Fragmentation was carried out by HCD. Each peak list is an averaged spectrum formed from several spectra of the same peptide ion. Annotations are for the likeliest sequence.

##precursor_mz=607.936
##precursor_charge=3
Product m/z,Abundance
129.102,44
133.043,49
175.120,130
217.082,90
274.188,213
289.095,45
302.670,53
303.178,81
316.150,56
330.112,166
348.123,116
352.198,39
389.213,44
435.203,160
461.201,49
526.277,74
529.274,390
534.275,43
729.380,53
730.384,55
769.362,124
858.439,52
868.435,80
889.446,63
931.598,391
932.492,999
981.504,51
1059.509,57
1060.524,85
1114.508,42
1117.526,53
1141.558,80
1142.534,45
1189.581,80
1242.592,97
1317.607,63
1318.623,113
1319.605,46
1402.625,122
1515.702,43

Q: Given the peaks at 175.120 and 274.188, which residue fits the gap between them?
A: Taking the difference yields 99.068, in agreement with valine (V), residue mass 99.068.

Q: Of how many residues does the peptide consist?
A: 15 amino acid residues.

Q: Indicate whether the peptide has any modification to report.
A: Yes, it bears oxidation on M3 and carbamidomethylation on C7.

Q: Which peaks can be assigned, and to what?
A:
* 133.043 = C(cam) immonium
* 175.120 = y1+
* 217.082 = b2+
* 274.188 = y2+
* 389.213 = y3+
* 526.277 = y4+
* 769.362 = y6+
* 868.435 = y7+
* 981.504 = y8+
* 1141.558 = y9+
* 1242.592 = y10+

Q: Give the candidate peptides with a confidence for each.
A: DTM(ox)LCTC(cam)LVNEHDVR
Certainty: 99%
Alternatives: n/a

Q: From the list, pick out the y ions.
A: y1, y2, y3, y4, y6, y7, y8, y9 and y10.

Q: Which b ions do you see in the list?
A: b2.

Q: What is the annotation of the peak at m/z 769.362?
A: The ion y6+ gives the peak at m/z 769.362; it corresponds to the last 6 residues (NEHDVR), charge 1+.